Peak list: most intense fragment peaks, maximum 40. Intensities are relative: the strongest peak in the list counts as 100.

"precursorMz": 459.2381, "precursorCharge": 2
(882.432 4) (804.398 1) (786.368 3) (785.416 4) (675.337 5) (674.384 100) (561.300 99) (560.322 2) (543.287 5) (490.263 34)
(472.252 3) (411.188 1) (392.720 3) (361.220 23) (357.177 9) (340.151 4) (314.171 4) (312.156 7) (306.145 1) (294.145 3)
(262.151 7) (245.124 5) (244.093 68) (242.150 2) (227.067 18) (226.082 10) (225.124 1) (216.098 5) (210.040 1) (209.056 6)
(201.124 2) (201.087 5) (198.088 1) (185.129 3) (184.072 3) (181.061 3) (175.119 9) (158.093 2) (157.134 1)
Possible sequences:
1) DQLAEVSR (confidence 99%)
PTMs: none
Elemental formula: C37H64N12O15
Calculated monoisotopic mass: 916.4614 Da
Intensity explained: 91%
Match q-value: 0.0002
Order not fixed by the main ion series: D1-Q2
Annotated peaks: y1 (175.119) | y2 (262.151) | y3 (361.220) | y4 (490.263) | y5 (561.300) | y6 (674.384) | b2 (244.093) | b3 (357.177) | y1-NH3 (158.093) | y2-NH3 (245.124) | y4-H2O (472.252) | y5-H2O (543.287) | y7-NH3 (785.416) | y7-H2O++ (392.720) | b2-H2O (226.082) | b2-NH3 (227.067) | b3-NH3 (340.151) | b4-NH3 (411.188) | a2 (216.098) | internal-LA-CO (157.134) | internal-LA (185.129) | internal-AE (201.087) | internal-QL (242.150) | internal-LAE (314.171)

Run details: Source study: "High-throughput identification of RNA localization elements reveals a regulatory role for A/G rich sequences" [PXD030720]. Organism: Mus musculus. Conditions of this sample: material: RNA pull-down eluate from differentiated neuronal cell lysate; extract: desthiobiotinylated RNA affinity purification. Protein cleavage by trypsin. The instrument was Q Exactive HF. Multiply charged fragments may be listed at their singly charged m/z, since the data were charge-deconvoluted.